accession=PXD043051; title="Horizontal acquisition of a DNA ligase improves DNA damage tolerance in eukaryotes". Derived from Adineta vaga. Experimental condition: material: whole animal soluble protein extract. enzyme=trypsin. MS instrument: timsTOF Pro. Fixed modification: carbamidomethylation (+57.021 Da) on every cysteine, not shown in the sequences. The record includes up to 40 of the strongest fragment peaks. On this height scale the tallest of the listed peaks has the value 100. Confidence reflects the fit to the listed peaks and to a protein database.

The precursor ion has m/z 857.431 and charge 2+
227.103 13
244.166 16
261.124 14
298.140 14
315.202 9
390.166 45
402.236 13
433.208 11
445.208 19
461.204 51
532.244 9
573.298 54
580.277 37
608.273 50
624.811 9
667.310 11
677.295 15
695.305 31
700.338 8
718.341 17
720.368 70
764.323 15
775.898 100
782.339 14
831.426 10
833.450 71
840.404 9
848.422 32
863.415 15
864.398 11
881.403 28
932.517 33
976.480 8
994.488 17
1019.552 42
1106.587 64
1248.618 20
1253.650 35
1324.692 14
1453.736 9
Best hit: YPEAFSSVLFGNSAPK
How sure: 0.99
Modifications: none | Chemical formula: C80H116N18O24 | Calculated mass: 1712.8410 Da | Explained intensity: 91% | Cleavages seen: 13 of 15 | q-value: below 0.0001 | Precursor neutral mass: 1712.847 Da | Residues the ladder does not order: G11-N12, P15-K16
Marked peaks:
* 227.103 = int(PE)
* 244.166 = y(2)
* 261.124 = b(2)
* 298.140 = int(PEA)
* 315.202 = y(3)
* 390.166 = b(3)
* 402.236 = y(4)
* 433.208 = a(4)
* 445.208 = int(PEAF)
* 461.204 = b(4)
* 532.244 = int(PEAFS)
* 573.298 = y(6)
* 580.277 = a(5)
* 608.273 = b(5)
* 667.310 = a(6)
* 677.295 = b(6)-18
* 695.305 = b(6)
* 720.368 = y(7)
* 764.323 = b(7)-18
* 775.898 = y(15)^2
* 782.339 = b(7)
* 833.450 = y(8)
* 848.422 = parent-18^2
* 881.403 = b(8)
* 932.517 = y(9)
* 976.480 = b(9)-18
* 994.488 = b(9)
* 1019.552 = y(10)
* 1106.587 = y(11)
* 1253.650 = y(12)
* 1324.692 = y(13)
* 1453.736 = y(14)